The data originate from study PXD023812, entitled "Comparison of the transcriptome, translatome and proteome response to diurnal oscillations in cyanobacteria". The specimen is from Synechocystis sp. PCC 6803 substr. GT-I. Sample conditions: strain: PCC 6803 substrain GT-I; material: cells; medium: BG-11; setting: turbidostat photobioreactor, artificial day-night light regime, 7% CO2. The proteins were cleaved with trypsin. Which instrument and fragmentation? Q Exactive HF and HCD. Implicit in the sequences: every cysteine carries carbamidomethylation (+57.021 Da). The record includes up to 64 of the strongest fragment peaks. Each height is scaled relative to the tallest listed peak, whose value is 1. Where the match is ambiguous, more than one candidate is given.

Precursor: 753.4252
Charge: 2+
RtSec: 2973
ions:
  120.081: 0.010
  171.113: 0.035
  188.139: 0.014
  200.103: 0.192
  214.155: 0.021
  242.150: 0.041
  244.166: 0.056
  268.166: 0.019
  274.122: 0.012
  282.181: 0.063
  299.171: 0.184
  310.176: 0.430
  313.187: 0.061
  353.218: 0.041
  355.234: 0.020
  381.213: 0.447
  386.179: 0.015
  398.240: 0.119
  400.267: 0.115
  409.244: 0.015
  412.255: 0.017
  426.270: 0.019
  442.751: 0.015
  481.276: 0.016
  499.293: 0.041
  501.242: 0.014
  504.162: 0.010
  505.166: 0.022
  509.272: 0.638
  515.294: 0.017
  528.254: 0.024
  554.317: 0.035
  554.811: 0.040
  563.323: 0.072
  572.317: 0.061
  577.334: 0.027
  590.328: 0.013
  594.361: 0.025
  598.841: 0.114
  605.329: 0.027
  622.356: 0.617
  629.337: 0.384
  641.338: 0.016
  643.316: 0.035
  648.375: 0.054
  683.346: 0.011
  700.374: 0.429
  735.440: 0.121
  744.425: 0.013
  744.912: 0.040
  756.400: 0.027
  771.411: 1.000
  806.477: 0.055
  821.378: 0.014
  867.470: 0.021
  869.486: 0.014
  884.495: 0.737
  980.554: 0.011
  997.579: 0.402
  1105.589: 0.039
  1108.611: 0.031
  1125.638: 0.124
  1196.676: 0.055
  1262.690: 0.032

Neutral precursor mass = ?
The neutral mass is 1504.836 Da, from (m/z − 1.00728) × 2.

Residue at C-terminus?
Lysine, K.

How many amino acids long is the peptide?
Length: 15 residues.

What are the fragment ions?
{"171.113": "int(VA)", "200.103": "int(AQ)", "214.155": "int(QL-28)", "242.150": "int(QL)", "244.166": "y2", "282.181": "a3", "299.171": "int(VAQ)", "310.176": "b3", "313.187": "int(AQL)", "353.218": "a4", "355.234": "int(QLI)", "381.213": "b4", "386.179": "int(GGDR)", "398.240": "int(VVAQ)", "400.267": "y3", "412.255": "int(VAQL)", "426.270": "int(AQLI)", "442.751": "y9^2", "481.276": "a5", "499.293": "y10^2", "509.272": "b5", "515.294": "y4", "554.317": "y11-18^2", "554.811": "y11-17^2", "563.323": "y11^2", "572.317": "y5", "590.328": "y12-17^2", "594.361": "a6", "598.841": "y12^2", "605.329": "b6-17", "622.356": "b6", "629.337": "y6", "648.375": "y13^2", "683.346": "y7-17", "700.374": "y7", "735.440": "b7", "744.425": "p-18^2", "744.912": "p-17^2", "771.411": "y8", "806.477": "b8", "867.470": "y9-17", "884.495": "y9", "980.554": "y10-17", "997.579": "y10", "1108.611": "y11-17", "1125.638": "y11", "1196.676": "y12", "1262.690": "b13"}

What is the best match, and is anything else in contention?
[Gln->pyro-Glu]-QVVAQLIAAGGDRPK
Confidence: 99%

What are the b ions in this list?
b3, b4, b5, b6, b7, b8 and b13.

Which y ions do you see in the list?
y2, y3, y4, y5, y6, y7, y8, y9, y10, y11, y12 and y13.

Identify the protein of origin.
GDP-L-fucose synthase (fcl, P72585), residues 21 to 35.